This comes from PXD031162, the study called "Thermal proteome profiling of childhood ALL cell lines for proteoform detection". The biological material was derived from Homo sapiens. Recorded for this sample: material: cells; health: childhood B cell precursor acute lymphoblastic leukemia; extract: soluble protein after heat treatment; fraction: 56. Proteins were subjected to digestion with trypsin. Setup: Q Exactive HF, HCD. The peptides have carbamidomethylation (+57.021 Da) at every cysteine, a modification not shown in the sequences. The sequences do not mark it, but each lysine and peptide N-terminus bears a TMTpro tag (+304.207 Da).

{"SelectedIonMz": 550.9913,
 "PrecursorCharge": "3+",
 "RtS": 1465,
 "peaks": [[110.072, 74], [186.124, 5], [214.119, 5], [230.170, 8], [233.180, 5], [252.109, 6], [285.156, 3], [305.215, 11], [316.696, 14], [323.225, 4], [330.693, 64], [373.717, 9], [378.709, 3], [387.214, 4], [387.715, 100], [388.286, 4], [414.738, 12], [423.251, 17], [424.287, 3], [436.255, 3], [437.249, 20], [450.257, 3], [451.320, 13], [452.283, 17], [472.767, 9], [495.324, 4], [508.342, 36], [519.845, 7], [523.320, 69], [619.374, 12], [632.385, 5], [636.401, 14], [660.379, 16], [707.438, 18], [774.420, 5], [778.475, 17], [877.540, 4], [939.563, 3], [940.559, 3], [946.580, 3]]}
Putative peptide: FAHNVAAQGK (0.99)
Molecular formula: C62[13C]14H121N17[15N]4O19
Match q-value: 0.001
Protein's organism: Homo sapiens
Precursor neutral mass: 1649.952 Da
Specificity: one end was not made by the enzyme
Annotation: 387.715: b4 2+; 110.072: H immonium; 523.320: b2; 330.693: b3 2+; 508.342: y2; 437.249: b5 2+; 707.438: y4; 778.475: y5; 452.283: b1; 660.379: b3; 636.401: y3; 451.320: y1; 619.374: y3-NH3; 305.215: tag ion; 472.767: b6 2+; 252.109: int(HN); 214.119: int(NV); 186.124: int(NV-CO); 774.420: b4; 632.385: a3; 495.324: a2; 877.540: y6; 424.287: a1; 378.709: b4-H2O 2+; 285.156: int(NVA)